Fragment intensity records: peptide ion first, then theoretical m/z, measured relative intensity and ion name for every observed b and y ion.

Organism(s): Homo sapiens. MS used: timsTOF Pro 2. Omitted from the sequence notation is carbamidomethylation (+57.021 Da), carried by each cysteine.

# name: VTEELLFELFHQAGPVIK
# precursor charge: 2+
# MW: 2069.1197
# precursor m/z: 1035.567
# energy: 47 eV
#peak_mz	abundance	ion
1238.689	100	y11
513.340	96	y5
996.562	75	y9
849.494	73	y8
572.293	64	b5
712.435	54	y7
456.318	49	y4
685.377	47	b6
1557.795	41	b13
961.488	39	b8
459.209	38	b4
584.377	37	y6
1074.572	37	b9
1486.758	29	b12
1385.758	25	y12
832.445	23	b7
1614.816	22	b14
1498.842	12	y13

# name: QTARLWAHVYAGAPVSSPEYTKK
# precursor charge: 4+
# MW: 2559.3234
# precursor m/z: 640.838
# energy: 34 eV
#peak_mz	abundance	ion
713.373	100	b13(2+)
383.211	80	y6(2+)
677.854	70	b12(2+)
632.333	59	y12(2+)
426.727	44	y7(2+)
470.243	39	y8(2+)
964.511	39	b8
1063.580	39	b9
532.293	38	b9(2+)
568.303	38	y10(2+)
482.759	36	b8(2+)
613.825	35	b10(2+)
811.434	34	b15(2+)
539.319	33	y4
761.899	32	b14(2+)
898.466	30	b17(2+)
1038.547	30	y9
765.414	29	y6
939.478	26	y8
1135.599	24	y10
1297.680	24	b11
756.415	23	b6
854.950	23	b16(2+)
667.851	23	y13(2+)
1263.658	23	y12
376.255	20	y3
668.361	19	y5
852.446	17	y7
867.446	17	y16(2+)
827.452	17	b7
1206.636	15	y11
649.344	14	b11(2+)

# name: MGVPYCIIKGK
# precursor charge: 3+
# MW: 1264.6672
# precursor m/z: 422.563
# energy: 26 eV
#peak_mz	abundance	ion
718.428	100	y6
558.397	89	y5
881.491	65	y7
332.229	64	y3
445.313	49	y4
288.138	44	b3
489.776	44	y8(2+)
978.544	39	y8
548.254	22	b5

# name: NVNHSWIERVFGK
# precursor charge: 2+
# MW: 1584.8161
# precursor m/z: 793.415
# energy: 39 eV
#peak_mz	abundance	ion
351.203	100	y3
328.162	83	b3
450.271	76	y4
1235.628	75	b10
552.253	68	b5
465.220	63	b4
1121.610	61	y9
1034.578	54	y8
848.499	46	y7
1258.669	39	y10

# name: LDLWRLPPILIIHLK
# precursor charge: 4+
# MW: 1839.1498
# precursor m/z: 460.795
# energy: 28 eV
#peak_mz	abundance	ion
397.256	100	y3
496.290	90	b8(2+)
684.383	81	b5
749.985	79	y12(2+)
510.340	77	y4
1043.698	67	y9
946.645	62	y8
623.424	39	y5

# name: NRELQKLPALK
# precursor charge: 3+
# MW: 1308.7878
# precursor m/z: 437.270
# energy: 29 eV
#peak_mz	abundance	ion
428.287	100	y4
441.761	67	b7(2+)
400.194	63	b3
271.151	58	b2
331.234	48	y3
260.197	46	y2
520.329	45	y9(2+)
541.371	42	y5
641.337	41	b5
769.432	40	b6
525.806	40	b9(2+)
385.219	36	b6(2+)
513.278	35	b4
669.466	31	y6
882.516	23	b7
797.524	17	y7